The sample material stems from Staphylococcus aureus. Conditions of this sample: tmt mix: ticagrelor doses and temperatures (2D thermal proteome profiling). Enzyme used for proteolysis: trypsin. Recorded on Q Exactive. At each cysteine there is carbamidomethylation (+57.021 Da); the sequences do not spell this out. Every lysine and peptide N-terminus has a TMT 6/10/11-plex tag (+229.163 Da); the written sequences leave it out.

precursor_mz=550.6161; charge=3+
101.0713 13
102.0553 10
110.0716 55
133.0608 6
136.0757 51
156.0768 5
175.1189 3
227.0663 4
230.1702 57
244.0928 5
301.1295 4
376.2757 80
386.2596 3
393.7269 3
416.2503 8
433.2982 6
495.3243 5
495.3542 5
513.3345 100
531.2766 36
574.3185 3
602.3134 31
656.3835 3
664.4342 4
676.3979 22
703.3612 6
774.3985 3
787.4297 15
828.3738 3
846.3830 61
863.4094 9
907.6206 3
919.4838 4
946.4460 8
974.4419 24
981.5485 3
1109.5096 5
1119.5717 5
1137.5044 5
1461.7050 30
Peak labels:
376.2757,y1 +K
513.3345,y2 +H
676.3979,y3 +Y
919.4838,y5 +DQ
1119.5717,y7 +AE
416.2503,b1 +W
531.2766,b2 +D
602.3134,b3 +A
846.3830,b5 +ED
974.4419,b6 +Q
1137.5044,b7 +Y
495.3243,y2-H2O
787.4297,y4-NH3
828.3738,b5-H2O
574.3185,a3
946.4460,a6
1109.5096,a7
244.0928,internal DQ
301.1295,internal YH
101.0713,Imm-Q
102.0553,Imm-E
110.0716,Imm-H
136.0757,Imm-Y
230.1702,tag ion
Putative IDs:
1. WDAEDQYHK - 99%
Calculated mass: 1648.8251 Da
Error: +0.8 ppm
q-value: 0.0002
Precursor neutral mass: 1648.826 Da
Order not shown by the fragments: none